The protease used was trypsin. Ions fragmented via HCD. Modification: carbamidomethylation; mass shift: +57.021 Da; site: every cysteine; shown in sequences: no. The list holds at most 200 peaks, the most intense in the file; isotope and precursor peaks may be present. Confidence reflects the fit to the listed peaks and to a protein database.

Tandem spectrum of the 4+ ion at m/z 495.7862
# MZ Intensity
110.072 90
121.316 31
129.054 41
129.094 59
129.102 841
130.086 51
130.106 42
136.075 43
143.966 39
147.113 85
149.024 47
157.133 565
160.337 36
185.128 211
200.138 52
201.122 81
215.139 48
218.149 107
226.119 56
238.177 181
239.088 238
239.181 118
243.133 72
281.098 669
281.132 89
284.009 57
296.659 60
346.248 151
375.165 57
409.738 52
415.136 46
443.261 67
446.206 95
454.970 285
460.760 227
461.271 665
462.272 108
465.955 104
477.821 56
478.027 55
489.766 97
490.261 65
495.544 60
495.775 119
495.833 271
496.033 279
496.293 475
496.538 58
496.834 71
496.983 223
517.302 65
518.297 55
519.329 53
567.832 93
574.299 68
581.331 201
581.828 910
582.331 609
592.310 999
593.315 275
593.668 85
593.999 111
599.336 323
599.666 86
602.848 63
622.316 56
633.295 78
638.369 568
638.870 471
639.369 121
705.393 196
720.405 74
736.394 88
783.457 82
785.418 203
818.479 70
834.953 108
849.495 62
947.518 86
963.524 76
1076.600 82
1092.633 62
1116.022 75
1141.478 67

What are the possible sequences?
ALKVEIEHLQ(deam)LLMDKAK 99%

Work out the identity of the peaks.
H immonium	110.07
y1-H2O	129.10
y1-NH3	130.09
y1-H2O iso1	130.11
y1	147.11
a2	157.13
b2	185.13
y2-H2O	200.14
y2-NH3	201.12
int EI-CO	215.14
y2	218.15
int EI	243.13
y5^2+	296.66
y3	346.25
y7^2+	409.74
y4-H2O	443.26
int MDKA	446.21
b8^2+	460.76
y4	461.27
y4 iso1	462.27
y16^4+	478.03
b9^2+	517.30
y5-H2O	574.30
b10^2+	581.83
b10^2+ iso1	582.33
y5	592.31
y5 iso1	593.32
y10^2+	599.34
b11^2+	638.37
b11^2+ iso1	638.87
b11^2+ iso2	639.37
y6	705.39
y12^2+	720.41
b7	783.46
y7	818.48
y8	947.52